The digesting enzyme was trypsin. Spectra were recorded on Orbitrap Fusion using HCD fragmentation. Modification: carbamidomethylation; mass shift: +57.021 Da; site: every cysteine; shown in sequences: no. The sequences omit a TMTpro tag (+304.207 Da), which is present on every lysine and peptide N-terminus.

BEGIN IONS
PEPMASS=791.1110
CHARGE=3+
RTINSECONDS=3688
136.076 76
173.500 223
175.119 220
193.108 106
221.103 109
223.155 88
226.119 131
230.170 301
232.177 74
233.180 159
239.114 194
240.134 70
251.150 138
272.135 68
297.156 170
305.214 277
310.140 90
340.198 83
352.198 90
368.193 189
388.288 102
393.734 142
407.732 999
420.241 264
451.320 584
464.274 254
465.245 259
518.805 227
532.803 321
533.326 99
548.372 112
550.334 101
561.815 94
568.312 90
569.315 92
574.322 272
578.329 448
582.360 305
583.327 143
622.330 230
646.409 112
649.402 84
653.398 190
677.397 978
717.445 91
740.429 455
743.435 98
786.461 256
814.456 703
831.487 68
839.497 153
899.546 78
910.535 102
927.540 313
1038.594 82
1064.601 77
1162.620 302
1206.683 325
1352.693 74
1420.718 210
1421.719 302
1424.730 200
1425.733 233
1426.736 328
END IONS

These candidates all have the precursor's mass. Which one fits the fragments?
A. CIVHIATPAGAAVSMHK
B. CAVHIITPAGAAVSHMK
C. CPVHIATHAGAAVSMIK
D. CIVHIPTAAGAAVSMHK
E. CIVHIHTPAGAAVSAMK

E - CIVHIHTPAGAAVSAMK. A count of matched b and y ions gives 8 for A, 3 for B, 2 for C, 8 for D and 18 for E.

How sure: 99%
Identified fragments: 451.320 [y(1)]; 582.360 [y(2)]; 653.398 [y(3)]; 740.429 [y(4)]; 839.497 [y(5)]; 910.535 [y(6)]; 1038.594 [y(8)]; 1206.683 [y(10)]; 465.245 [b(1)]; 578.329 [b(2)]; 677.397 [b(3)]; 814.456 [b(4)]; 407.732 [b(4)²⁺]; 927.540 [b(5)]; 464.274 [b(5)²⁺]; 1064.601 [b(6)]; 532.803 [b(6)²⁺]; 583.327 [b(7)²⁺]; 574.322 [b(7)-H2O²⁺]; 550.334 [a(2)]; 649.402 [a(3)]; 786.461 [a(4)]; 899.546 [a(5)]; 221.103 [int(HT-H2O)]; 223.155 [int(HI-CO)]; 226.119 [int(PAG)]; 239.114 [int(HT)]; 251.150 [int(HI)]; 297.156 [int(PAGA)]; 352.198 [int(IHT)]; 368.193 [int(PAGAA)]; 305.214 [intact tag]